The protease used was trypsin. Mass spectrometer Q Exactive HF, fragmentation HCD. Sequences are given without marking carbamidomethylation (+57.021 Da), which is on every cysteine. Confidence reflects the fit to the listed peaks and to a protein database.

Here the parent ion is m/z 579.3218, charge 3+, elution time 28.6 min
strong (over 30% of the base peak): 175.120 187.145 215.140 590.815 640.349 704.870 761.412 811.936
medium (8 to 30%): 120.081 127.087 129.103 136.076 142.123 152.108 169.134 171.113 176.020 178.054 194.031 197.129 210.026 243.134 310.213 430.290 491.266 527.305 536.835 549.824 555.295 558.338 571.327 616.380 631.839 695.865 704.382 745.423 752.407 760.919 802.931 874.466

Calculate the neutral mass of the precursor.
That works out to 1734.944 Da: (m/z − 1.00728) × 3.

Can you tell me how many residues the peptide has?
The peptide is 15 residues long.

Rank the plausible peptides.
1. LTLEVAQHLGEN(+0.98)RVR [probable]

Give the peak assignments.
int. VA at 171.113, y1 at 175.120, a2 at 187.145, b2-18 at 197.129, b2 at 215.140, int. LE at 243.134, b3-18 at 310.213, y3 at 430.290, y8^2+ at 491.266, y4-18 at 527.305, y9^2+ at 555.295, y10^2+ at 590.815, y11-17^2+ at 631.839, y11^2+ at 640.349, y12-18^2+ at 695.865, y12^2+ at 704.870, y13-18^2+ at 752.407, y13^2+ at 761.412, y14-18^2+ at 802.931, y14^2+ at 811.936